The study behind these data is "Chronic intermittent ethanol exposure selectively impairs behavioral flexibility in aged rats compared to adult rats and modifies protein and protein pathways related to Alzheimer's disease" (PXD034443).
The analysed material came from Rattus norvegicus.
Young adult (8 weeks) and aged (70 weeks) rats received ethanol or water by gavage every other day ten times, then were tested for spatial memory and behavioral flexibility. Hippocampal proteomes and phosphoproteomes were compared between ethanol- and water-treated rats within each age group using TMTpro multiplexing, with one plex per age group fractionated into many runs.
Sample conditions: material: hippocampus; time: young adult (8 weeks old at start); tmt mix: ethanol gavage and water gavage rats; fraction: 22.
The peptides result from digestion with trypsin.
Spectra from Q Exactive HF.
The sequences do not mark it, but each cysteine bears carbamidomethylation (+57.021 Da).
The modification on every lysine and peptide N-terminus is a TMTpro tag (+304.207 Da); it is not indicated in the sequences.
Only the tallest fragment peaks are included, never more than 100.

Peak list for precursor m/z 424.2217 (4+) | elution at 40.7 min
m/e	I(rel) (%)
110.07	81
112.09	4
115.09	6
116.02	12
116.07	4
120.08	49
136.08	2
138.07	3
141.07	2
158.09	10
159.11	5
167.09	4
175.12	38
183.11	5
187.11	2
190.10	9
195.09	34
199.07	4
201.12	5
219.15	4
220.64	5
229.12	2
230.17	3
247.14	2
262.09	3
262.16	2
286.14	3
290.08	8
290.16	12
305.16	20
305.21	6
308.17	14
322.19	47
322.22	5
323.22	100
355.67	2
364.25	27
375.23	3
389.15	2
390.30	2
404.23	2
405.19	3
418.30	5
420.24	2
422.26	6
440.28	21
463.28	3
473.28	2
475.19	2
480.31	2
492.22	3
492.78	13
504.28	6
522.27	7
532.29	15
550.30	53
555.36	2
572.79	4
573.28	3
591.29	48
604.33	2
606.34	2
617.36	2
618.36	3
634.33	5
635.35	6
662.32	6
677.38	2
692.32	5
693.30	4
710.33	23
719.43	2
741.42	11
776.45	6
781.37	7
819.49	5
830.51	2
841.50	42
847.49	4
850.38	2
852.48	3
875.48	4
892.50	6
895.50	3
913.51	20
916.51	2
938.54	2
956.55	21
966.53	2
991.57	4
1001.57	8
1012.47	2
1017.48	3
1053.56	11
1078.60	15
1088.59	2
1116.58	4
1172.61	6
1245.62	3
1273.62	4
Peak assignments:
175.12  y1+ +R
322.19  y2+ +F
550.30  y4+ +EV
710.33  y5+ +C
355.67  y5++
781.37  y6+ +A
913.51  b6+
492.78  b7++ +A
572.79  b8++ +C
1273.62  b9+ +E
158.09  y1-NH3+
305.16  y2-NH3+
404.23  y3-NH3+
532.29  y4-H2O+
692.32  y5-H2O+
693.30  y5-NH3+
850.38  y7-H2O+
895.50  b6-H2O+
966.53  b7-H2O+
1245.62  a9+
286.14  internal-GLD
389.15  internal-CEV
110.07  Imm-H
112.09  Imm-R-NH3
120.08  Imm-F
305.21  tag ion
Peptide: HGLDVSACEVFR (firm)
Modified residues: only the fixed ones; Molecular formula: C67[13C]7H117N19[15N]2O22S; Calculated monoisotopic mass: 1692.8578 Da; Matched intensity: 42%; Cleavages seen: 6 of 11; Source protein: Coronin (Coro2b, F1LMV9); Precursor neutral mass: 1692.858 Da
Likely interfering peptide: LHGEVPHIEVTR (4+), giving y3+ 375.23, y4+ 504.28, b2+ 555.36, y5+ 617.36, b4+ 741.42